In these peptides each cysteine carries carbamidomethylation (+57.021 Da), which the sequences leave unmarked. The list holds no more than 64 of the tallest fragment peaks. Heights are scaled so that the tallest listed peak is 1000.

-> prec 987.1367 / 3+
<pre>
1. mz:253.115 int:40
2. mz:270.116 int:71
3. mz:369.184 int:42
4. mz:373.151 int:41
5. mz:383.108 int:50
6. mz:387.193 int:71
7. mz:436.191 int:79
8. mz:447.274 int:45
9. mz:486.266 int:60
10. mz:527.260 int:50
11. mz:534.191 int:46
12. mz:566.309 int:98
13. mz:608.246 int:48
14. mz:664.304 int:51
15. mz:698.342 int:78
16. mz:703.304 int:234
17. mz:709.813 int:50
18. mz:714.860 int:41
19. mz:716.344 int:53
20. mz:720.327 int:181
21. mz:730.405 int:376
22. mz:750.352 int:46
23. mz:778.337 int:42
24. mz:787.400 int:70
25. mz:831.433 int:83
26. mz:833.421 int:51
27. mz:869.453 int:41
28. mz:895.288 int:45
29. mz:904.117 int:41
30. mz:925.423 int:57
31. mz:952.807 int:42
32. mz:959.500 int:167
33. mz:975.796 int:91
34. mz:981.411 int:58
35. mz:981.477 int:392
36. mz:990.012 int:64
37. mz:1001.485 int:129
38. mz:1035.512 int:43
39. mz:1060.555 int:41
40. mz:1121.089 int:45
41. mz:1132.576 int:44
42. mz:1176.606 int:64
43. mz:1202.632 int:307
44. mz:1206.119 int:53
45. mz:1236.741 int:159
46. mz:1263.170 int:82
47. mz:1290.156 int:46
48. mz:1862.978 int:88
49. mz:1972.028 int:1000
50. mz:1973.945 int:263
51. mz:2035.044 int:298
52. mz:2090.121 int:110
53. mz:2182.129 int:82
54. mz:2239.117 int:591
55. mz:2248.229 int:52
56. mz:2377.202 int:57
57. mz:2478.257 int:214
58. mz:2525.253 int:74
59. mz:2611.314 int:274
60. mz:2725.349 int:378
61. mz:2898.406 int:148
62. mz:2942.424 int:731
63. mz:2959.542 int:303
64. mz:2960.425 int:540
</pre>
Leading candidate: AYNSN[+0.9840]GLGFGDGYVEVLAATQTPGESGKR, 0.85
Molecular formula: C128H195N35O46; Calculated monoisotopic mass: 2958.3995 Da; Bond coverage: 15 of 28; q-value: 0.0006; Measured neutral mass: 2958.388 Da
Peak labels:
<pre>
1. mz:253.115 int:40 ?
2. mz:270.116 int:71 ?
3. mz:369.184 int:42 ?
4. mz:373.151 int:41 ?
5. mz:383.108 int:50 ?
6. mz:387.193 int:71 ?
7. mz:436.191 int:79 b4
8. mz:447.274 int:45 y4
9. mz:486.266 int:60 ?
10. mz:527.260 int:50 ?
11. mz:534.191 int:46 b5-NH3
12. mz:566.309 int:98 y11^2+
13. mz:608.246 int:48 b6
14. mz:664.304 int:51 ?
15. mz:698.342 int:78 ?
16. mz:703.304 int:234 b7-H2O
17. mz:709.813 int:50 ?
18. mz:714.860 int:41 ?
19. mz:716.344 int:53 ?
20. mz:720.327 int:181 ?
21. mz:730.405 int:376 y7
22. mz:750.352 int:46 a8
23. mz:778.337 int:42 b8
24. mz:787.400 int:70 ?
25. mz:831.433 int:83 y8
26. mz:833.421 int:51 ?
27. mz:869.453 int:41 ?
28. mz:895.288 int:45 ?
29. mz:904.117 int:41 ?
30. mz:925.423 int:57 b9
31. mz:952.807 int:42 ?
32. mz:959.500 int:167 y9
33. mz:975.796 int:91 ?
34. mz:981.411 int:58 ?
35. mz:981.477 int:392 precursor-NH3^3+
36. mz:990.012 int:64 ?
37. mz:1001.485 int:129 ?
38. mz:1035.512 int:43 ?
39. mz:1060.555 int:41 y10
40. mz:1121.089 int:45 ?
41. mz:1132.576 int:44 ?
42. mz:1176.606 int:64 y23^2+
43. mz:1202.632 int:307 y12
44. mz:1206.119 int:53 ?
45. mz:1236.741 int:159 ?
46. mz:1263.170 int:82 ?
47. mz:1290.156 int:46 ?
48. mz:1862.978 int:88 y18
49. mz:1972.028 int:1000 ?
50. mz:1973.945 int:263 ?
51. mz:2035.044 int:298 y20
52. mz:2090.121 int:110 ?
53. mz:2182.129 int:82 y21
54. mz:2239.117 int:591 y22
55. mz:2248.229 int:52 ?
56. mz:2377.202 int:57 ?
57. mz:2478.257 int:214 ?
58. mz:2525.253 int:74 ?
59. mz:2611.314 int:274 y26
60. mz:2725.349 int:378 y27
61. mz:2898.406 int:148 ?
62. mz:2942.424 int:731 ?
63. mz:2959.542 int:303 ?
64. mz:2960.425 int:540 ?
</pre>

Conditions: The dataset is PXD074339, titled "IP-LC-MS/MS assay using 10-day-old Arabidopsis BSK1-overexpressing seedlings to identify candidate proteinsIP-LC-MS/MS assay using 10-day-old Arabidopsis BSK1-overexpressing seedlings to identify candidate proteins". Derived from Arabidopsis thaliana. Recorded for this sample: material: seedlings; time: 10 days; extract: anti-GFP immunoprecipitation. Protein cleavage by trypsin. Fragment spectra were generated by CID and measured on timsTOF Pro.